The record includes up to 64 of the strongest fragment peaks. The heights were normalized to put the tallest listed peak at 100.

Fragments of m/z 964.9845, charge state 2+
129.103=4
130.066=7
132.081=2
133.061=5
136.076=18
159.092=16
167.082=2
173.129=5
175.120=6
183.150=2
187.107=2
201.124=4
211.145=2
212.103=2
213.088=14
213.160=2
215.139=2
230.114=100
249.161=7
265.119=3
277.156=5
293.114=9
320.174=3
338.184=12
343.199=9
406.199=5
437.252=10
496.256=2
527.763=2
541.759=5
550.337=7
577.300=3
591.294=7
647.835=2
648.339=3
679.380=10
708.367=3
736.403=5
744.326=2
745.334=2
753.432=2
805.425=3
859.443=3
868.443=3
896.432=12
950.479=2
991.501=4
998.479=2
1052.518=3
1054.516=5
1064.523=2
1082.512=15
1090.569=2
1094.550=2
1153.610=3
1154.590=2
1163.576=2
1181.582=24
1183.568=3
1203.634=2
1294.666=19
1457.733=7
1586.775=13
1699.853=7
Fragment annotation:
* 230.11 = y2
* 1181.58 = b10
* 1294.67 = b11
* 136.08 = imm Y
* 159.09 = imm W
* 1082.51 = b9
* 213.09 = y2-NH3
* 1586.78 = b13
* 338.18 = b3
* 896.43 = b8
* 437.25 = b4
* 679.38 = b6
* 343.20 = y3
* 293.11 = internal-YE
* 591.29 = b10++
* 1457.73 = b12
* 550.34 = b5
* 1699.85 = b14
* 249.16 = internal-LY-CO
* 133.06 = y1
* 277.16 = internal-LY
* 541.76 = b9++
* 1054.52 = a9
* 736.40 = b7
* 406.20 = internal-LYE
* 173.13 = a2
* 201.12 = b2
* 868.44 = a8
* 265.12 = internal-YE-CO
* 648.34 = b11++ M+1
* 320.17 = b3-H2O
* 183.15 = internal-LP-CO
* 211.15 = internal-LP
* 212.10 = y2-H2O
* 1163.58 = b10-H2O
* 213.16 = internal-VL
* 647.84 = b11++
Best match: SLHVLEGC(+57.02)WVLYELPN (prob. 99%)
Chemical formula: C89H133N21O25S
Precursor error: +2.2 ppm
Bond coverage: 14 of 15
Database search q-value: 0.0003
From protein: Gamma-crystallin C (CRYGC, P07315)
Taxon: Homo sapiens
Stretches of unproven order: S1-L2

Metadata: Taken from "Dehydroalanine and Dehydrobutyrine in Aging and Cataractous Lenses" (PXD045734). Species sampled: Homo sapiens. The peptides result from digestion with trypsin. Instrument and fragmentation method: Q Exactive, HCD.